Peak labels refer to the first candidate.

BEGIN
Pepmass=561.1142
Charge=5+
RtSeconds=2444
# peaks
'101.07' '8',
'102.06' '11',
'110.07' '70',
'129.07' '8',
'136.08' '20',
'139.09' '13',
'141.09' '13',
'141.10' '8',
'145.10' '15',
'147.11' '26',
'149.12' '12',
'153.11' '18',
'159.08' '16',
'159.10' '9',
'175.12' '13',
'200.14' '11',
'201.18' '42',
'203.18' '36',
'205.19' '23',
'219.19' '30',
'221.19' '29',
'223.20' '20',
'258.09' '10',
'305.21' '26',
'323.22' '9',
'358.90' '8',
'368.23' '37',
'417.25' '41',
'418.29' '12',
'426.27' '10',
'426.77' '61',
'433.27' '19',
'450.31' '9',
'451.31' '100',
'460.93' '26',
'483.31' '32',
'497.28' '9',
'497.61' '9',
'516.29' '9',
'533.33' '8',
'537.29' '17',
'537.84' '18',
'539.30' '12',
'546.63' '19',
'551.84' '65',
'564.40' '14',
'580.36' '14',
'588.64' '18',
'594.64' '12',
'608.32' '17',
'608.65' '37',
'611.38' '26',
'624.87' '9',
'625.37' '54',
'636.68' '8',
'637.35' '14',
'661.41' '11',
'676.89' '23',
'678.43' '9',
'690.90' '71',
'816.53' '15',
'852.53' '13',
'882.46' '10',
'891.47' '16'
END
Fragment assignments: 451.31 = y(1), 564.40 = y(2), 678.43 = y(3), 852.53 = b(2), 426.77 = b(2)^2+, 483.31 = b(3)^2+, 551.84 = b(4)^2+, 368.23 = b(4)^3+, 625.37 = b(5)^2+, 417.25 = b(5)^3+, 690.90 = b(6)^2+, 460.93 = b(6)^3+, 546.63 = b(8)^3+, 891.47 = b(10)^2+, 594.64 = b(10)^3+, 661.41 = y(3)-NH3, 882.46 = b(10)-H2O^2+, 101.07 = internal GA-CO, 129.07 = internal GA, 159.08 = internal TG, 110.07 = imm(H), 305.21 = whole tag
Assignment: [+304.2054]-K[+304.2054]DIHFMPC[+57.0215]SGLTGANLK[+304.2054]
Est. probability: 99%
Chemical formula: C103[13C]21H205N32[15N]3O33S2; Intensity explained: 51%; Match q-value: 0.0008; Precursor neutral mass: 2800.535 Da

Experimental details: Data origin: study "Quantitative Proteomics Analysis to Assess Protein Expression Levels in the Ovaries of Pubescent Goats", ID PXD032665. Organism(s): Capra hircus. The sample: strain: Anhui white goat; material: ovary; itraq mix: prepubertal and pubertal ovaries. Protein cleavage by trypsin. Data acquired on Q Exactive HF.